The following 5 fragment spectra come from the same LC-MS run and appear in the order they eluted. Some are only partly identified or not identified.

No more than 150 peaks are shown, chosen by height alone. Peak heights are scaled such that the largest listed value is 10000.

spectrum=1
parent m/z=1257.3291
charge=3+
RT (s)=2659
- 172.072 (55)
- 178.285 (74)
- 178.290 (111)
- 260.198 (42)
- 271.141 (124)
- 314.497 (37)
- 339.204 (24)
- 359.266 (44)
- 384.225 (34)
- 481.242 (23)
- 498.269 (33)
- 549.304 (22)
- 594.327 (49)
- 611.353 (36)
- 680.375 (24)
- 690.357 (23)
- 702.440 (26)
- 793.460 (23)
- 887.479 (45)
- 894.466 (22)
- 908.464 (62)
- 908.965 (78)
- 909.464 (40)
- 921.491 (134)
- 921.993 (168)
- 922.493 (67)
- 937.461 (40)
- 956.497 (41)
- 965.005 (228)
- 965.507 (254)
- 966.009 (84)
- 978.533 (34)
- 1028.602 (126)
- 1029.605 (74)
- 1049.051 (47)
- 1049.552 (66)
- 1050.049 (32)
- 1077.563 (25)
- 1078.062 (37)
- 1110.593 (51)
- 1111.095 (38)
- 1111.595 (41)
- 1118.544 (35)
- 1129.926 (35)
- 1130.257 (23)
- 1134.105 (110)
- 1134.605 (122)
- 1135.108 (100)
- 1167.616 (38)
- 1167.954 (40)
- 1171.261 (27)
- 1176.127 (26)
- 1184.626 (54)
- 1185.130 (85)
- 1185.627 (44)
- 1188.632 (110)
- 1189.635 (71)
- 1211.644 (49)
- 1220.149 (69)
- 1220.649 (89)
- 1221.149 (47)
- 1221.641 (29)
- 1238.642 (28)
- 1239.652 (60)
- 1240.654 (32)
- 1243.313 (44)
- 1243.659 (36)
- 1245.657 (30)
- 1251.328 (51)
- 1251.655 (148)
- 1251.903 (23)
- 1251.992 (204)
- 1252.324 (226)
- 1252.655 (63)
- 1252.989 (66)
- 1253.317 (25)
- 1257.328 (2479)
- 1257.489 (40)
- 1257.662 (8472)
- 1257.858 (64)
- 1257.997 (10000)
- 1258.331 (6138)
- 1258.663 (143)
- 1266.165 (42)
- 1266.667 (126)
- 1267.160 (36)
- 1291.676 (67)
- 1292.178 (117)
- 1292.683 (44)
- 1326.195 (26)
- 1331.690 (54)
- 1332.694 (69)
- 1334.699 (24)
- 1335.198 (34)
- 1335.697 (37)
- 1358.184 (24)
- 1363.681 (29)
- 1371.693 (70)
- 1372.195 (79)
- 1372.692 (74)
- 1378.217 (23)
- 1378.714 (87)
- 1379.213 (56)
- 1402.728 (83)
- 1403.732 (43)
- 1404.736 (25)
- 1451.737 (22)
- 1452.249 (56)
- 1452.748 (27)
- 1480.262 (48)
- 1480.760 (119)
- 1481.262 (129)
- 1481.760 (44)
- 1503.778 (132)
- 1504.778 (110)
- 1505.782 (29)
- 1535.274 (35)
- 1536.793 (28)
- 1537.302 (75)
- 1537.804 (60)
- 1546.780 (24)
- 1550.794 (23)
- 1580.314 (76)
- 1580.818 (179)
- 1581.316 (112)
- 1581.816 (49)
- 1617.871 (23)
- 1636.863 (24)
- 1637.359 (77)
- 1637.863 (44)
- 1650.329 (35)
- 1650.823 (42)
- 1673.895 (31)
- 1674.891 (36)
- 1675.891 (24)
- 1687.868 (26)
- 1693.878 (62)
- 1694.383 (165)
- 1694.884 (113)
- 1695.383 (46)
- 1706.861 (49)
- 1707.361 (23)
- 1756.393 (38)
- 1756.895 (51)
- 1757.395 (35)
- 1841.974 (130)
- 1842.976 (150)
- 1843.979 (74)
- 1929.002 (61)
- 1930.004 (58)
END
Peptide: GNVINLSLGFSHPVDHQLPAGITAE(me)C(cam)PTQTEIVLK (fairly high, 90%)
Monoisotopic mass: 3768.9509 Da | Organism: Escherichia coli | Order taken from the database: G1-N2, P13-D15, P19-A20, P27-Q29, T30-I32, L34-K35
Annotation: 172.072 is b2+ | 260.198 is y2+ | 271.141 is b3+ | 339.204 is int QLP | 359.266 is y3+ | 384.225 is b4+ | 481.242 is b5-NH3+ | 498.269 is b5+ | 594.327 is b6-NH3+ | 611.353 is b6+ | 680.375 is b7-H2O+ | 690.357 is int PVDHQL | 702.440 is y6+ | 793.460 is b8-H2O+ | 908.464 is b17++ | 908.965 is b17++ iso1 | 909.464 is b17++ iso2 | 921.491 is y17++ | 921.993 is y17++ iso1 | 922.493 is y17++ iso2 | 956.497 is b18-NH3++ | 965.005 is b18++ | 965.507 is b18++ iso1 | 966.009 is b18++ iso2 | 1028.602 is y9+ | 1029.605 is y9+ iso1 | 1049.051 is b20++ | 1049.552 is b20++ iso1 | 1050.049 is b20++ iso2 | 1077.563 is b21++ | 1078.062 is b21++ iso1 | 1110.593 is y20++ | 1111.095 is y20++ iso1 | 1111.595 is y20++ iso2 | 1134.105 is b22++ | 1134.605 is b22++ iso1 | 1135.108 is b22++ iso2 | 1184.626 is b23++ | 1185.130 is b23++ iso1 | 1185.627 is b23++ iso2 | 1188.632 is y10+ | 1189.635 is y10+ iso1 | 1211.644 is b24-NH3++ | 1220.149 is b24++ | 1220.649 is b24++ iso1 | 1221.149 is b24++ iso2 | 1221.641 is b24++ iso3 | 1239.652 is b12+ | 1240.654 is b12+ iso1 | 1251.328 is p-H2O+++ | 1251.655 is p-NH3+++ | 1251.992 is p-NH3+++ iso1 | 1252.324 is p-NH3+++ iso2 | 1252.655 is p-NH3+++ iso3 | 1257.328 is p+++ | 1257.662 is p+++ iso1 | 1257.997 is p+++ iso2 | 1258.331 is p+++ iso3 | 1266.165 is y23++ | 1291.676 is b25++ | 1292.178 is b25++ iso1 | 1292.683 is b25++ iso2 | 1331.690 is y11+ | 1332.694 is y11+ iso1 | 1334.699 is y24++ | 1335.198 is y24++ iso1 | 1335.697 is y24++ iso2 | 1371.693 is b26++ | 1372.195 is b26++ iso1 | 1372.692 is b26++ iso2 | 1378.217 is y25++ | 1402.728 is y12+ | 1403.732 is y12+ iso1 | 1404.736 is y12+ iso2 | 1451.737 is y26++ | 1452.249 is y26++ iso1 | 1452.748 is y26++ iso2 | 1480.262 is y27++ | 1480.760 is y27++ iso1 | 1481.262 is y27++ iso2 | 1481.760 is y27++ iso3 | 1503.778 is y13+ | 1504.778 is y13+ iso1 | 1505.782 is y13+ iso2 | 1536.793 is y28++ | 1537.302 is y28++ iso1 | 1537.804 is y28++ iso2 | 1550.794 is b15+ | 1580.314 is y29++ | 1580.818 is y29++ iso1 | 1581.316 is y29++ iso2 | 1581.816 is y29++ iso3 | 1636.863 is y30++ | 1637.359 is y30++ iso1 | 1637.863 is y30++ iso2 | 1673.895 is y15+ | 1674.891 is y15+ iso1 | 1675.891 is y15+ iso2 | 1687.868 is b16+ | 1693.878 is y31++ | 1694.383 is y31++ iso1 | 1694.884 is y31++ iso2 | 1695.383 is y31++ iso3 | 1841.974 is y17+ | 1842.976 is y17+ iso1 | 1843.979 is y17+ iso2 | 1929.002 is b18+ | 1930.004 is b18+ iso1

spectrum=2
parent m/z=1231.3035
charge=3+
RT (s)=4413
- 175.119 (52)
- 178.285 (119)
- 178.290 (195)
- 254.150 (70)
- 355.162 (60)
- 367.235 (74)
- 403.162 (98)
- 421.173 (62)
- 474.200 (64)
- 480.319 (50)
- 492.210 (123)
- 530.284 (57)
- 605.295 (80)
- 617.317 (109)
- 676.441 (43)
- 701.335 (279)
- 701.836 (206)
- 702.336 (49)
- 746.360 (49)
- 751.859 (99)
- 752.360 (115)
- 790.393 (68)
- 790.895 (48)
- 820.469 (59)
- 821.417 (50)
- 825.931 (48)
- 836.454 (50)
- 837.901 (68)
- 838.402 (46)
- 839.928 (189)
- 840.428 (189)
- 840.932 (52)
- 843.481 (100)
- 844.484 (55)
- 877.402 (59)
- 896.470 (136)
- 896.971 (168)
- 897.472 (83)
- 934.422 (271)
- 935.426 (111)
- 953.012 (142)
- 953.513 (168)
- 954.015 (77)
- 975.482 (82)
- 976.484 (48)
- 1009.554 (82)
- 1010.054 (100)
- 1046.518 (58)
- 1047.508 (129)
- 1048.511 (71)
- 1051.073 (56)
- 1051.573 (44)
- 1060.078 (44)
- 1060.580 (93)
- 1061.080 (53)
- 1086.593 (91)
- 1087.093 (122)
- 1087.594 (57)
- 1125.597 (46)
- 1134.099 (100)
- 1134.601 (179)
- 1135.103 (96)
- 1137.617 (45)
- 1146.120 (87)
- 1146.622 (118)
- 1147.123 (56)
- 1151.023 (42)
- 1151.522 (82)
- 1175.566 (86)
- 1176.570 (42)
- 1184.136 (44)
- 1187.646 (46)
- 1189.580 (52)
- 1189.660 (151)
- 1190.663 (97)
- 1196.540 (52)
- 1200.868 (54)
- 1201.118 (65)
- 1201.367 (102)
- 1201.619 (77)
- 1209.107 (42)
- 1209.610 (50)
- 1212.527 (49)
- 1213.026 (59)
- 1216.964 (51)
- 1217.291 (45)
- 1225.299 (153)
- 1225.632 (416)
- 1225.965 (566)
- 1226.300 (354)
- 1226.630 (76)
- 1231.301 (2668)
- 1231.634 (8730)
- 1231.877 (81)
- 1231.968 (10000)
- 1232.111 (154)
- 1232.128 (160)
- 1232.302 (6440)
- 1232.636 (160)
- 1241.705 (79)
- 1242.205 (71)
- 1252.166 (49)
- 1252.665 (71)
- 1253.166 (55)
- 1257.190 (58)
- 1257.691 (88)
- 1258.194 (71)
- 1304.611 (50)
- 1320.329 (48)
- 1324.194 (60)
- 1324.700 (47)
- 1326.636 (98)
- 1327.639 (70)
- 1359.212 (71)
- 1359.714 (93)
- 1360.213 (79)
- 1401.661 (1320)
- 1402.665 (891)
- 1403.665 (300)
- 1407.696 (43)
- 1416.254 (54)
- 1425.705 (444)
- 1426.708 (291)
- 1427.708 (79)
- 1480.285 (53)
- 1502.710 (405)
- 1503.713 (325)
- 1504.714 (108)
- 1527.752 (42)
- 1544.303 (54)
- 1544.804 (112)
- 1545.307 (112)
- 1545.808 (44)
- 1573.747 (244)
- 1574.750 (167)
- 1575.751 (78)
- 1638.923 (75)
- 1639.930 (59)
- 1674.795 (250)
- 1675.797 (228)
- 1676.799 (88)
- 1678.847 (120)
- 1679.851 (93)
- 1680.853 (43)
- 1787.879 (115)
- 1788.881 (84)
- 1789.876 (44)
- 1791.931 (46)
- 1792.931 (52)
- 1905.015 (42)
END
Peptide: EYQAIEQLAE(me)HVPGVLLLTATPEQLGMESHFAR (fairly high, 90%)
Monoisotopic mass: 3690.8716 Da | Organism: Escherichia coli | Order taken from the database: E1-Q3, E6-L8, P13-G14, H30-A32
Annotation: 175.119 is y1+ | 254.150 is int VPG | 355.162 is int PEQ | 367.235 is int PGVL | 403.162 is b3-H2O+ | 421.173 is b3+ | 474.200 is b4-H2O+ | 480.319 is int PGVLL | 492.210 is b4+ | 530.284 is y4+ | 605.295 is b5+ | 617.317 is y5+ | 701.335 is y12++ | 701.836 is y12++ iso1 | 702.336 is y12++ iso2 | 746.360 is y6+ | 751.859 is y13++ | 752.360 is y13++ iso1 | 790.393 is b14++ | 790.895 is b14++ iso1 | 837.901 is y15++ | 838.402 is y15++ iso1 | 839.928 is b15++ | 840.428 is b15++ iso1 | 840.932 is b15++ iso2 | 877.402 is y7+ | 896.470 is b16++ | 896.971 is b16++ iso1 | 897.472 is b16++ iso2 | 934.422 is y8+ | 935.426 is y8+ iso1 | 953.012 is b17++ | 953.513 is b17++ iso1 | 954.015 is b17++ iso2 | 975.482 is b8+ | 976.484 is b8+ iso1 | 1009.554 is b18++ | 1010.054 is b18++ iso1 | 1046.518 is b9+ | 1047.508 is y9+ | 1048.511 is y9+ iso1 | 1051.073 is b19-H2O++ | 1051.573 is b19-H2O++ iso1 | 1060.078 is b19++ | 1060.580 is b19++ iso1 | 1061.080 is b19++ iso2 | 1086.593 is b20-H2O++ | 1087.093 is b20-H2O++ iso1 | 1087.594 is b20-H2O++ iso2 | 1134.099 is y21++ | 1134.601 is y21++ iso1 | 1135.103 is y21++ iso2 | 1137.617 is b21-NH3++ | 1146.120 is b21++ | 1146.622 is b21++ iso1 | 1147.123 is b21++ iso2 | 1175.566 is y10+ | 1176.570 is y10+ iso1 | 1189.580 is b10+ | 1225.299 is p-H2O+++ | 1225.632 is p-NH3+++ | 1225.965 is p-NH3+++ iso1 | 1226.300 is p-NH3+++ iso2 | 1226.630 is p-NH3+++ iso3 | 1231.301 is p+++ | 1231.634 is p+++ iso1 | 1231.968 is p+++ iso2 | 1232.302 is p+++ iso3 | 1252.166 is y23++ | 1252.665 is y23++ iso1 | 1253.166 is y23++ iso2 | 1304.611 is y11+ | 1326.636 is b11+ | 1327.639 is b11+ iso1 | 1359.212 is y25++ | 1359.714 is y25++ iso1 | 1360.213 is y25++ iso2 | 1401.661 is y12+ | 1402.665 is y12+ iso1 | 1403.665 is y12+ iso2 | 1407.696 is b12-H2O+ | 1425.705 is b12+ | 1426.708 is b12+ iso1 | 1427.708 is b12+ iso2 | 1502.710 is y13+ | 1503.713 is y13+ iso1 | 1504.714 is y13+ iso2 | 1544.303 is y28++ | 1544.804 is y28++ iso1 | 1545.307 is y28++ iso2 | 1545.808 is y28++ iso3 | 1573.747 is y14+ | 1574.750 is y14+ iso1 | 1575.751 is y14+ iso2 | 1674.795 is y15+ | 1675.797 is y15+ iso1 | 1676.799 is y15+ iso2 | 1678.847 is b15+ | 1679.851 is b15+ iso1 | 1680.853 is b15+ iso2 | 1787.879 is y16+ | 1788.881 is y16+ iso1 | 1789.876 is y16+ iso2 | 1791.931 is b16+ | 1792.931 is b16+ iso1 | 1905.015 is b17+

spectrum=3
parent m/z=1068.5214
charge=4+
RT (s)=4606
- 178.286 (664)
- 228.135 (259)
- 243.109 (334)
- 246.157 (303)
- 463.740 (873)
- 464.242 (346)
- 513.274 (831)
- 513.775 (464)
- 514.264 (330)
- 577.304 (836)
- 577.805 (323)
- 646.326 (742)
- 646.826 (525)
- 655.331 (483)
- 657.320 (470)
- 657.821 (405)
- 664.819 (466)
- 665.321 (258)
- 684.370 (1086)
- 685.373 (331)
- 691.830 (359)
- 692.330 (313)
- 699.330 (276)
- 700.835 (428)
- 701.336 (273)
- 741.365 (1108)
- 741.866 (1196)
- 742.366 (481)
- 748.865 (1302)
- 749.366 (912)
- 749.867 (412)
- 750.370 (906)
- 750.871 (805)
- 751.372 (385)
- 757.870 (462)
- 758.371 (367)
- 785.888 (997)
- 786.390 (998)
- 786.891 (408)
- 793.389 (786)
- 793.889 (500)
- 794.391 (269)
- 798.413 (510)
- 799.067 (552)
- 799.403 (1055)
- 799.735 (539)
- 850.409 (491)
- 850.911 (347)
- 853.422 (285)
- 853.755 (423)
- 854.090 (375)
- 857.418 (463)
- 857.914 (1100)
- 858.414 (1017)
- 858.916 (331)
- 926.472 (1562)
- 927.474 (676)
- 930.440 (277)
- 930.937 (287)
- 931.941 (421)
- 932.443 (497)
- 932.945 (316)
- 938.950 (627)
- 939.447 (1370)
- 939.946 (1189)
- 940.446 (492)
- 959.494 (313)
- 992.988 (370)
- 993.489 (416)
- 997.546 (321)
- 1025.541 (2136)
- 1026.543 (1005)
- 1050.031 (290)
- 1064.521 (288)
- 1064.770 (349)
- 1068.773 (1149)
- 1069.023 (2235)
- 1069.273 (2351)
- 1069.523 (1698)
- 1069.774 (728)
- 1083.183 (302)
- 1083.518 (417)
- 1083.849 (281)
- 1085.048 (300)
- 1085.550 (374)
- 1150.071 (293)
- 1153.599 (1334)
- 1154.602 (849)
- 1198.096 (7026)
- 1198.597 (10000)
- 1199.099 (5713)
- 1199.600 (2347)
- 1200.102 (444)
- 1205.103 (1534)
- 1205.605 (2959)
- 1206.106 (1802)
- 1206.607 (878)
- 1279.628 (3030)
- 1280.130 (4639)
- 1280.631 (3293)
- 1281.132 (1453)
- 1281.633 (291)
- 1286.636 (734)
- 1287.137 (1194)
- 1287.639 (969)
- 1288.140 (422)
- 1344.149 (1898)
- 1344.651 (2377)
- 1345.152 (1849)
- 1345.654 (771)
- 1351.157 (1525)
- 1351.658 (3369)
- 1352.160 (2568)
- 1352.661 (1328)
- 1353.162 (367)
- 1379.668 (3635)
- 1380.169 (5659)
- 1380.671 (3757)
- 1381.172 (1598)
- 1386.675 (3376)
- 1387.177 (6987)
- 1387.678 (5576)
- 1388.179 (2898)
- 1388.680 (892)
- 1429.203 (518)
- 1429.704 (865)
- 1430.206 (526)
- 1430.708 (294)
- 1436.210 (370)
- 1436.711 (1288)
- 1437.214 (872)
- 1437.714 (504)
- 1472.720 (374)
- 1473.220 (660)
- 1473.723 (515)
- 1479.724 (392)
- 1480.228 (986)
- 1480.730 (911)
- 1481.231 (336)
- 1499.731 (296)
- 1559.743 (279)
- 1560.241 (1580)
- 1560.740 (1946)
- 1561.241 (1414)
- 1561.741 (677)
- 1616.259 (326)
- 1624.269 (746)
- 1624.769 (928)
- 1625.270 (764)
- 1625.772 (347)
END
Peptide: RIEDGINQVQC(cam)SVAE(me)YPEAITYLLEQYDRVEAEEAR (medium, 80%); RIEDGINQVQC(cam)SVAEYPE(me)AITYLLEQYDRVEAEEAR (very low, 5%)
Organism: Escherichia coli
Annotation, assuming the first: 228.135 is int IN | 243.109 is int NQ | 246.157 is y2+ | 463.740 is b8++ | 464.242 is b8++ iso1 | 513.274 is b9++ | 513.775 is b9++ iso1 | 514.264 is b4+ | 577.304 is b10++ | 577.805 is b10++ iso1 | 657.320 is b11++ | 657.821 is b11++ iso1 | 684.370 is b6+ | 685.373 is b6+ iso1 | 691.830 is b12-H2O++ | 692.330 is b12-H2O++ iso1 | 700.835 is b12++ | 701.336 is b12++ iso1 | 741.365 is b13-H2O++ | 741.866 is b13-H2O++ iso1 | 742.366 is b13-H2O++ iso2 | 785.888 is b14++ | 786.390 is b14++ iso1 | 786.891 is b14++ iso2 | 798.413 is b7+ | 799.067 is y20+++ | 799.403 is y20+++ iso1 | 799.735 is y20+++ iso2 | 853.422 is y21+++ | 853.755 is y21+++ iso1 | 854.090 is y21+++ iso2 | 857.418 is b15++ | 926.472 is b8+ | 927.474 is b8+ iso1 | 930.440 is b16-NH3++ | 930.937 is b16-NH3++ iso1 | 938.950 is b16++ | 939.447 is b16++ iso1 | 939.946 is b16++ iso2 | 940.446 is b16++ iso3 | 959.494 is y8+ | 992.988 is y16++ | 993.489 is y16++ iso1 | 997.546 is a9+ | 1025.541 is b9+ | 1026.543 is b9+ iso1 | 1085.048 is y18++ | 1085.550 is y18++ iso1 | 1153.599 is b10+ | 1154.602 is b10+ iso1 | 1198.096 is y20++ | 1198.597 is y20++ iso1 | 1199.099 is y20++ iso2 | 1199.600 is y20++ iso3 | 1279.628 is y21++ | 1280.130 is y21++ iso1 | 1280.631 is y21++ iso2 | 1281.132 is y21++ iso3 | 1351.157 is y22++ | 1351.658 is y22++ iso1 | 1352.160 is y22++ iso2 | 1352.661 is y22++ iso3 | 1386.675 is y23++ | 1387.177 is y23++ iso1 | 1387.678 is y23++ iso2 | 1388.179 is y23++ iso3 | 1436.210 is y24++ | 1479.724 is y25++ | 1480.228 is y25++ iso1 | 1480.730 is y25++ iso2 | 1481.231 is y25++ iso3 | 1499.731 is b13+ | 1559.743 is y26++

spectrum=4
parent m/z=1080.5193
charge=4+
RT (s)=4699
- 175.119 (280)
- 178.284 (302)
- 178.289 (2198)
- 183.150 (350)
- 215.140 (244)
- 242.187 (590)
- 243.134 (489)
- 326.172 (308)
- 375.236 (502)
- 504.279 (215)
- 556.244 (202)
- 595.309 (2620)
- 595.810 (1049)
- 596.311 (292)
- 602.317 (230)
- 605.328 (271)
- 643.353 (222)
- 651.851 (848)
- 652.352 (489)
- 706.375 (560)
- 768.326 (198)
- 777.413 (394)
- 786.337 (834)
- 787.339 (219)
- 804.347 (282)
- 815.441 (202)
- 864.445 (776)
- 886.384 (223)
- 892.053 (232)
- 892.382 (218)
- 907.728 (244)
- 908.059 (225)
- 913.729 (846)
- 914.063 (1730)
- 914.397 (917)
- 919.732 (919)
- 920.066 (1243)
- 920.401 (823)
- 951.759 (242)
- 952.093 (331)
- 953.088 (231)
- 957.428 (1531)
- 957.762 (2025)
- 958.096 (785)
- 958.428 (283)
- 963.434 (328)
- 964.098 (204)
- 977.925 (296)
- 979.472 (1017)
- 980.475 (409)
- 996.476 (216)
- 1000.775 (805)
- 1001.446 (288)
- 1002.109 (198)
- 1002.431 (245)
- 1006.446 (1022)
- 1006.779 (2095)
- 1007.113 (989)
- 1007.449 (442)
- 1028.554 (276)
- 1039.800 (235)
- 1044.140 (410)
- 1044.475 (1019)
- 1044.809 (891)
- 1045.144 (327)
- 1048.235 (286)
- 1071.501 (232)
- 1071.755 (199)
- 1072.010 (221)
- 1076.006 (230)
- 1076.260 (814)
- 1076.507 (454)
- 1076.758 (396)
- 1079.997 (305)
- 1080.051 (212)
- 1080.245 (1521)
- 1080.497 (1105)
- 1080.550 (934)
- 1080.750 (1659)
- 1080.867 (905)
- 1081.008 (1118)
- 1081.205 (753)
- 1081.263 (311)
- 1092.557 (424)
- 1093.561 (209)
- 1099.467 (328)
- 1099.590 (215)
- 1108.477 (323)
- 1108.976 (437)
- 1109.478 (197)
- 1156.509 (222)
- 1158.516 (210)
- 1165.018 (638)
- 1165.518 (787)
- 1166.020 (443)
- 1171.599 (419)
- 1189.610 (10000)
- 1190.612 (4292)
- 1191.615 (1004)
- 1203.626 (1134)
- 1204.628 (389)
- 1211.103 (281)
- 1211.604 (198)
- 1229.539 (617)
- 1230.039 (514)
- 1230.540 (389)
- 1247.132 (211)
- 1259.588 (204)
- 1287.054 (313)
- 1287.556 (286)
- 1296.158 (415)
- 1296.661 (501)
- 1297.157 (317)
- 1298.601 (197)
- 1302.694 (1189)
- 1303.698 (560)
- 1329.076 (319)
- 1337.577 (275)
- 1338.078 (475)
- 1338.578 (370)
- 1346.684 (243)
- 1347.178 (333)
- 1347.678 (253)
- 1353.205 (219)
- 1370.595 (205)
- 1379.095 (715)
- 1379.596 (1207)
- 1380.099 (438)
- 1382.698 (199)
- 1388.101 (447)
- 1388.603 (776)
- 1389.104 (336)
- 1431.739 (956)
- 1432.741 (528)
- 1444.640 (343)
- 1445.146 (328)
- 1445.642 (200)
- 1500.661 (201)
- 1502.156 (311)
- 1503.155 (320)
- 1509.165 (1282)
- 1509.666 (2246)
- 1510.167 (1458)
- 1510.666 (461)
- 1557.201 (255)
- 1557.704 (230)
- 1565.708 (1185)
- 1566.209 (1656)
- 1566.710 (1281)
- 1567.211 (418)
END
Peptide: not identified

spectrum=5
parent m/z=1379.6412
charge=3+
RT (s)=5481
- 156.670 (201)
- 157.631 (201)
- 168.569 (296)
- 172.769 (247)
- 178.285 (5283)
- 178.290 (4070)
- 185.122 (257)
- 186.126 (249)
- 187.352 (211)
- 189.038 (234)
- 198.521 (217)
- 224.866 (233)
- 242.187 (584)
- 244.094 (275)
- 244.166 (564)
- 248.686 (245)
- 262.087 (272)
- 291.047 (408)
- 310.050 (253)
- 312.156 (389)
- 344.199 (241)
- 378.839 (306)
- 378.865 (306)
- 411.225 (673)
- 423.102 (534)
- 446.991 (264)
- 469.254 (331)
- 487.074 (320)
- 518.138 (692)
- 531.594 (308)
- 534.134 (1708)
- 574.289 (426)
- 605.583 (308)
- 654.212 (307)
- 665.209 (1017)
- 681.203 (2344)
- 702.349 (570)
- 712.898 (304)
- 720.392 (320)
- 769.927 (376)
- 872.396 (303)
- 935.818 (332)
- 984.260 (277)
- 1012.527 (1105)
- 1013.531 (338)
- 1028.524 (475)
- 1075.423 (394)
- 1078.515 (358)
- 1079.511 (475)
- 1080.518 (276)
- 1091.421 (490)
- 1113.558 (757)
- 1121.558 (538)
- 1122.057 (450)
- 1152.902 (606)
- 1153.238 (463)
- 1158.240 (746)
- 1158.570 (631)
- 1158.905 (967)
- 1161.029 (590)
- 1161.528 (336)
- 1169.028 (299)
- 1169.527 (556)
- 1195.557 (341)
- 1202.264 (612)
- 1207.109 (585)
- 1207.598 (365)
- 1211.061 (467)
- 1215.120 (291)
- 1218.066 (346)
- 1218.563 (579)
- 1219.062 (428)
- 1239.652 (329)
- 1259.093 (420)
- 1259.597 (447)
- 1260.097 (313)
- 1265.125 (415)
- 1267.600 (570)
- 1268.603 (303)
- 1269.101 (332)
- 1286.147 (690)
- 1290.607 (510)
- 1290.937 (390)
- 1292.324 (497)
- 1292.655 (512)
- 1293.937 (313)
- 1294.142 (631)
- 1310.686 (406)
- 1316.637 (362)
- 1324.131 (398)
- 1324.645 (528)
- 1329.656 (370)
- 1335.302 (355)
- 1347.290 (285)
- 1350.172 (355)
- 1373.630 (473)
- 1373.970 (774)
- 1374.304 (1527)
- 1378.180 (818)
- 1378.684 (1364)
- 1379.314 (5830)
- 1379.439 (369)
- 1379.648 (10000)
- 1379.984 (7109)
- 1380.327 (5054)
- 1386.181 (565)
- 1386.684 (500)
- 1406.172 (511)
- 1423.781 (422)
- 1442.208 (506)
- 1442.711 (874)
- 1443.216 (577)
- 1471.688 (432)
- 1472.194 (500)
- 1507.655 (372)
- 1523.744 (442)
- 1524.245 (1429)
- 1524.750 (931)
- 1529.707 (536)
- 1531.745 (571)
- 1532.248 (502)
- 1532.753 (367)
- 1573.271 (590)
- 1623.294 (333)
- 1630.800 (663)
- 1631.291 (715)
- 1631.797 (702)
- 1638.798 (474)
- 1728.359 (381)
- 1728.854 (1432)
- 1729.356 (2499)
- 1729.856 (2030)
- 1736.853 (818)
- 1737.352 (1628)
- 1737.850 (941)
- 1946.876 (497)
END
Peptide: C(cam)M(ox)DQ(-nh3)FPVDVYQGGAGTSVNMNTNEVLANIGLELMGHQK (low, 40%)
Annotation: 312.156 is int PVD | 344.199 is int FPV | 411.225 is int PVDV | 423.102 is b3+ | 469.254 is y4+ | 534.134 is b4+ | 574.289 is int PVDVY | 681.203 is b5+ | 702.349 is int PVDVYQ | 1012.527 is y9+ | 1013.531 is y9+ iso1 | 1091.421 is b9+ | 1113.558 is y20++ | 1239.652 is y11+ | 1310.686 is y12+ | 1373.630 is p-H2O+++ | 1373.970 is p-H2O+++ iso1 | 1374.304 is p-H2O+++ iso2 | 1423.781 is y13+ | 1442.208 is y28++ | 1442.711 is y28++ iso1 | 1443.216 is y28++ iso2 | 1523.744 is y29++ | 1524.245 is y29++ iso1 | 1524.750 is y29++ iso2 | 1573.271 is y30++ | 1630.800 is y31++ | 1631.291 is y31++ iso1 | 1631.797 is y31++ iso2 | 1728.854 is y33++ | 1729.356 is y33++ iso1 | 1729.856 is y33++ iso2

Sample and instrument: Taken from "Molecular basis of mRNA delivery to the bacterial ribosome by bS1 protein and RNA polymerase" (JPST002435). Sample source (organism): Escherichia coli. The sample: fraction: peptide SEC fraction 5. Digestion: trypsin. Which instrument and fragmentation? Orbitrap Fusion Lumos and HCD.